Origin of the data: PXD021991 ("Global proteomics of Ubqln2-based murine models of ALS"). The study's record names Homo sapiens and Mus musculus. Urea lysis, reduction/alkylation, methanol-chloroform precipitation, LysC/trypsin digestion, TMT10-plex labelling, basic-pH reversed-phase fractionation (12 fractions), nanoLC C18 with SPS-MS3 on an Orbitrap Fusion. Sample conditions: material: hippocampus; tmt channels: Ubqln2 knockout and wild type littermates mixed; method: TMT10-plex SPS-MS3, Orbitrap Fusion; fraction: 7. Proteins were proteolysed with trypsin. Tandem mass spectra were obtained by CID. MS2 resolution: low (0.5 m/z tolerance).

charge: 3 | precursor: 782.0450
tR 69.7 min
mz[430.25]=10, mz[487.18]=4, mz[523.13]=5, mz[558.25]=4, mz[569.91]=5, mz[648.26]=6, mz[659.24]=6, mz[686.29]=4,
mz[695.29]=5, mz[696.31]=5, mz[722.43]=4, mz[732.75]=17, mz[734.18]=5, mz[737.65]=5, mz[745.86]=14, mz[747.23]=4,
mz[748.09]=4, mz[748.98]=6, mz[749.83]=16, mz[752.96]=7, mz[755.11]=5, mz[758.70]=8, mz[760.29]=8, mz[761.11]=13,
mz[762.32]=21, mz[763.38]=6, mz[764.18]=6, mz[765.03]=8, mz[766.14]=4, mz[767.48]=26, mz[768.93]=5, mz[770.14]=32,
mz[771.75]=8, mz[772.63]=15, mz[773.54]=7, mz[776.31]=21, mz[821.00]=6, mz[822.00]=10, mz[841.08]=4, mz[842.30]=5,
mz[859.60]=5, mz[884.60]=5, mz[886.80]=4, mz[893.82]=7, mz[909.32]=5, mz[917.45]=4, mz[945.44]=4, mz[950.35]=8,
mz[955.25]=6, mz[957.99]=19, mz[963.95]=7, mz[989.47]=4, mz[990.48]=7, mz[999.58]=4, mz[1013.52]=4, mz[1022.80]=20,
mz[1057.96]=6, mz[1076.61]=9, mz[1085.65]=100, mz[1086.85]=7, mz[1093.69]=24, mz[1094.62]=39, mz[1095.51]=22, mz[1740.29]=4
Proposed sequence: [TMT6plex]-AEGATLSNATGAVESTSQAGDR, carrying a sodium ion in place of a proton (+21.982 Da) at an undetermined site
Estimated confidence: possible
Measured neutral mass: 2343.113 Da
Explained peaks: 430.25 b2, 487.18 b3, 558.25 b4, 659.24 b5, 686.29 y14(2+), 762.32 b14(2+), 772.63 b6, 773.54 b6 iso1, 776.31 p-H2O(3+), 859.60 b7, 893.82 y18(2+), 957.99 y20(2+), 963.95 b18(2+), 990.48 b19-H2O(2+), 999.58 b19(2+), 1022.80 y21(2+), 1076.61 b21-H2O(2+), 1085.65 b21(2+)